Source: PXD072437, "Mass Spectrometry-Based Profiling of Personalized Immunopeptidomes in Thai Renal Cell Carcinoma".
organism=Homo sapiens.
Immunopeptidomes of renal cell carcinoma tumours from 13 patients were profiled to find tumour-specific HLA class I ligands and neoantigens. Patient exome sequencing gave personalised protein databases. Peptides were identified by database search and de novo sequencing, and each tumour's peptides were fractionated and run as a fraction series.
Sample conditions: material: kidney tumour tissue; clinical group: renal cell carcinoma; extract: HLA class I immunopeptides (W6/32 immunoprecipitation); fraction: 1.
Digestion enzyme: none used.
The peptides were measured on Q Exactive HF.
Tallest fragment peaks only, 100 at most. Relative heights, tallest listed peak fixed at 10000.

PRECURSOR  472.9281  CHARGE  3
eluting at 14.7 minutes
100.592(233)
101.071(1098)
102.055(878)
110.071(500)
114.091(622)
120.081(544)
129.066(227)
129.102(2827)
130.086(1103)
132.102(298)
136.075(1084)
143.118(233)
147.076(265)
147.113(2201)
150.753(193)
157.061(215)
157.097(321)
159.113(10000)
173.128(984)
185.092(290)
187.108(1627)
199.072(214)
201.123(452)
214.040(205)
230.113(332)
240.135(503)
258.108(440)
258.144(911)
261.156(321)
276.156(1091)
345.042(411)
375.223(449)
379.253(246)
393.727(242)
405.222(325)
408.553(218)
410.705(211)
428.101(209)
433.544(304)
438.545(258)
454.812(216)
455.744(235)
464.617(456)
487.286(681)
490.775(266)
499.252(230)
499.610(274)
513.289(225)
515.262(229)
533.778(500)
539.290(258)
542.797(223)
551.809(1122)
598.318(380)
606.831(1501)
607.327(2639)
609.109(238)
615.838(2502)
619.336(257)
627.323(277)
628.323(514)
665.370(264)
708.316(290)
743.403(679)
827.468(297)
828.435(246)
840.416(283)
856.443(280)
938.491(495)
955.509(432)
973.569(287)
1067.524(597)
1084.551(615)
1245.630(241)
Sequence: SVQETDRILVEK
Reliability: high
Chemical formula: C60H105N17O22 | Matched intensity: 63% | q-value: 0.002 | Taxon: Homo sapiens | Precursor neutral mass: 1415.762 Da | Residues the ladder does not order: T5-D6, R7-L9
Explained peaks: 159.11: a2 | 129.10: y1-H2O | 607.33: y10-NH3++ | 615.84: y10++ | 147.11: y1 | 187.11: b2 | 606.83: y10-H2O++ | 551.81: y9++ | 130.09: y1-NH3 | 101.07: immonium Q | 276.16: y2 | 258.14: y2-H2O | 102.06: immonium E | 487.29: y8++ | 375.22: y3 | 258.11: QE internal | 230.11: QE-CO internal | 973.57: y8 | 627.32: b11-NH3++ | 665.37: y11++ | 379.25: y6++